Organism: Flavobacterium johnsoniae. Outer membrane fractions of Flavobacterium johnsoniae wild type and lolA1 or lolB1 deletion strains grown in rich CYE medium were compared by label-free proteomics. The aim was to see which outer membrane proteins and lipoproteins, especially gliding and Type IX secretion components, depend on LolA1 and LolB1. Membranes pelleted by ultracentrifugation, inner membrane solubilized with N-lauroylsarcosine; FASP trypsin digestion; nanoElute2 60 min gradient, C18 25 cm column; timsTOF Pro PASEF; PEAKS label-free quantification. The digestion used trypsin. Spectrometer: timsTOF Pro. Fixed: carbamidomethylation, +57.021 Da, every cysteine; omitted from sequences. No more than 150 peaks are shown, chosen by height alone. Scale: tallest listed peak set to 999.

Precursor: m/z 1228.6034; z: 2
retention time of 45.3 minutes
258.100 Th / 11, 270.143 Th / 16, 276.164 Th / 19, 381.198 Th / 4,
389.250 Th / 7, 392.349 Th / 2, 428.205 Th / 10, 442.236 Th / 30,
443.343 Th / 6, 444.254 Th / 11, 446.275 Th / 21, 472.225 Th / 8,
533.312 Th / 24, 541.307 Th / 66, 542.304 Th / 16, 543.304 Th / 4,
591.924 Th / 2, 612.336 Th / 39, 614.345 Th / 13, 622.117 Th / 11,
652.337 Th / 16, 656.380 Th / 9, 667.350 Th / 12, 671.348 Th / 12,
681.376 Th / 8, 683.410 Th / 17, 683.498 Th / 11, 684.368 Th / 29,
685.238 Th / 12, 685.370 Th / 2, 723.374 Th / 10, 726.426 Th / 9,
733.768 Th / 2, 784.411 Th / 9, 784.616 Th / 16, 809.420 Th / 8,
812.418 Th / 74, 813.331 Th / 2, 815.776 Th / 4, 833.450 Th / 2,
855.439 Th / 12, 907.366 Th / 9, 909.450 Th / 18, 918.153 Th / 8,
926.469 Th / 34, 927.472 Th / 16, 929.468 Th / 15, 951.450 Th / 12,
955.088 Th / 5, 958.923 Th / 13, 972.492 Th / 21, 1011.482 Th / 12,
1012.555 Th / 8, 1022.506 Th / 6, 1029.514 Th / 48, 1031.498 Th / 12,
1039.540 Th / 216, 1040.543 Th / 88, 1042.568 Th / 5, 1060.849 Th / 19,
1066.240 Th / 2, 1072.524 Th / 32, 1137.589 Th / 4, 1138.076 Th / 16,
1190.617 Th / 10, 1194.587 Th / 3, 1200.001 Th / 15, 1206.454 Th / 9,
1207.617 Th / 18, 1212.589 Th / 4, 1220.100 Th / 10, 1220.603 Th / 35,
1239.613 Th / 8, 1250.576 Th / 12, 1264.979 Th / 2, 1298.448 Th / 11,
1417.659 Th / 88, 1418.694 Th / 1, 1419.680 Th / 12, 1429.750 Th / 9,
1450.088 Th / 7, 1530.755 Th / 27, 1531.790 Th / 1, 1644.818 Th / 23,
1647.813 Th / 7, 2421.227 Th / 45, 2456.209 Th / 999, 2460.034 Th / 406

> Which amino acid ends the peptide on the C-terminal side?
That is arginine (R).

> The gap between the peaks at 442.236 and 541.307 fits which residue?
The step is 99.071; valine (V) has residue mass 99.068 and matches it.

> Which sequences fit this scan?
AIQEVAAENLPAGYGYEFSGLTR - high, 99%

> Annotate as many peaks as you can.
y2 276.164 | y3 389.250 | y4 446.275 | y5 533.312 | y7 809.420 | y8 972.492 | y9 1029.514 | y13 1417.659 | y14 1530.755 | y15 1644.818 | y20 2+ 1072.524 | b4 442.236 | b5 541.307 | b6 612.336 | b8 812.418 | b9 926.469 | b10 1039.540 | b12 1207.617 | b16 1647.813 | y9-H2O 1011.482 | b9-NH3 909.450 | b10-NH3 1022.506 | b12-NH3 1190.617 | prec-NH3 2+ 1220.100 | prec 2456.209 | b9 iso1 927.472 | b10 iso1 1040.543

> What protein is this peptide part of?
Multidrug transporter AcrB (BKM63_20015, A0A1J7BNS7), residues 837 to 859.

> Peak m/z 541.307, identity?
m/z 541.307 is assigned as b5, that is, the first 5 residues (AIQEV), charge 1+.

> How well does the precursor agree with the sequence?
A theoretical m/z of 1228.6083 puts the error at -4.0 ppm.

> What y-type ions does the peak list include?
y2, y3, y4, y5, y7, y8, y9, y13, y14, y15 and y20.